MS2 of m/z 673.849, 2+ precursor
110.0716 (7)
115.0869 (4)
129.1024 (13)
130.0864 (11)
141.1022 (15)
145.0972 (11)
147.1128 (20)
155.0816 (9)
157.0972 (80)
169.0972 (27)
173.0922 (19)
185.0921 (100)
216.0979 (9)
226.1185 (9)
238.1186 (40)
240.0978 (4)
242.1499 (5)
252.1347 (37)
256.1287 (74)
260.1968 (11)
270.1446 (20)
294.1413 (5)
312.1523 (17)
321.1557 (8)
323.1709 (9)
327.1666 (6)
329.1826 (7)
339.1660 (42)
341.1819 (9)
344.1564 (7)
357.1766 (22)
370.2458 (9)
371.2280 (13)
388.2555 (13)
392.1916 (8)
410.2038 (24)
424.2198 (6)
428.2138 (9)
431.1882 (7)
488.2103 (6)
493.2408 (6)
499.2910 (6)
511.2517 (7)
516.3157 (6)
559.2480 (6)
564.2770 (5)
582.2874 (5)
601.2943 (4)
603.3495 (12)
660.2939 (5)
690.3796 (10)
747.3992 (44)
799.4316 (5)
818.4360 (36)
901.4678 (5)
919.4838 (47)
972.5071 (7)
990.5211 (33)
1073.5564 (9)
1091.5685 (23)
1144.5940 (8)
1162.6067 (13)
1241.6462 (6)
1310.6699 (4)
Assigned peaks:
147.1128 → y1 +K
260.1968 → y2 +I
388.2555 → y3 +Q
516.3157 → y4 +Q
603.3495 → y5 +S
690.3796 → y6 +S
747.3992 → y7 +G
818.4360 → y8 +A
919.4838 → y9 +T
990.5211 → y10 +A
1091.5685 → y11 +T
1162.6067 → y12 +A
185.0921 → b2 +SP
256.1287 → b3 +A
357.1766 → b4 +T
428.2138 → b5 +A
129.1024 → y1-H2O
130.0864 → y1-NH3
370.2458 → y3-H2O
371.2280 → y3-NH3
499.2910 → y4-NH3
901.4678 → y9-H2O
972.5071 → y10-H2O
1073.5564 → y11-H2O
1144.5940 → y12-H2O
1241.6462 → y13-H2O
238.1186 → b3-H2O
339.1660 → b4-H2O
410.2038 → b5-H2O
511.2517 → b6-H2O
582.2874 → b7-H2O
157.0972 → a2
329.1826 → a4
141.1022 → internal PA-CO
145.0972 → internal AT-CO
155.0816 → internal AT-H2O
169.0972 → internal PA
173.0922 → internal AT
216.0979 → internal SQ
242.1499 → internal QI
252.1347 → internal PAT-H2O
270.1446 → internal PAT
341.1819 → internal PATA
344.1564 → internal SQQ
431.1882 → internal SSQQ
Peptide call: SPATATAGSSQQIK
Confidence: near certain, 99%
Modified residues: none; Chemical formula: C55H95N17O22; Monoisotopic mass: 1345.6838 Da; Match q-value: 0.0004; Protein match: Host cell factor 1 (LOC118270951, A0A2H1WX93); Protein positions: 498-511; Order taken from the database: S1-P2

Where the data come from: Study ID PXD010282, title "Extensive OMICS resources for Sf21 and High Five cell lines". Species listed for the study: Spodoptera frugiperda and Trichoplusia ni. The sample: strain: Sf21; material: cells; extract: tryptic peptides, high pH reversed-phase prefractionated; method: MaxQuant Andromeda peak list, HCD FTMS. Protease used: trypsin. Processing: isotope clusters collapsed and converted to charge 1; other peaks left as measured.